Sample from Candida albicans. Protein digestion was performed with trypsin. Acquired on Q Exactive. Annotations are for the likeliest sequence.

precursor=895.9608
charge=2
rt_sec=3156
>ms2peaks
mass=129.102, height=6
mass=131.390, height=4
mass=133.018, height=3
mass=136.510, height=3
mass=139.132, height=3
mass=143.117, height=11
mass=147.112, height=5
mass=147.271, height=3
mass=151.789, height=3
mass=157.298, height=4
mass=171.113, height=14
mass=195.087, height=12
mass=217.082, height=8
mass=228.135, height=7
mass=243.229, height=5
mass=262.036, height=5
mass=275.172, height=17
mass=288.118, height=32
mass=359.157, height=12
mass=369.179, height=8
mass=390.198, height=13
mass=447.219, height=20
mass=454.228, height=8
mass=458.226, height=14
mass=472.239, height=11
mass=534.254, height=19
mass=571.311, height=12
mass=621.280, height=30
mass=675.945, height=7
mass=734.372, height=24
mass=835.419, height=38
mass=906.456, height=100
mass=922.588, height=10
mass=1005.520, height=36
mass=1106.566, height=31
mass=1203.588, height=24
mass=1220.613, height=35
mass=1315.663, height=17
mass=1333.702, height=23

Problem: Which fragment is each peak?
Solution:
y1-H2O 129.102
a2 143.117
y1 147.112
b2 171.113
internal SE 217.082
internal LN 228.135
y3 275.172
internal SEA 288.118
b4-H2O 369.179
y4 390.198
y5 447.219
b5 458.226
y6 534.254
b6 571.311
y7 621.280
y8 734.372
y9 835.419
y10 906.456
y11 1005.520
y12 1106.566
y13-NH3 1203.588
y13 1220.613
y14-H2O 1315.663
y14 1333.702

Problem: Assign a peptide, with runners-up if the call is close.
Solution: AVSEALNTVATLSSGN(+0.98)GAK [98%]

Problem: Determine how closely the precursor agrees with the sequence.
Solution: Using the theoretical m/z of 895.9602, one obtains an error of +0.7 ppm.

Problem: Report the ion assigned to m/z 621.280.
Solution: That's y7 at m/z 621.280, in other words the last 7 residues (SSGNGAK), charge 1+.

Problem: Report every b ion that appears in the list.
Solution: b2, b5 and b6.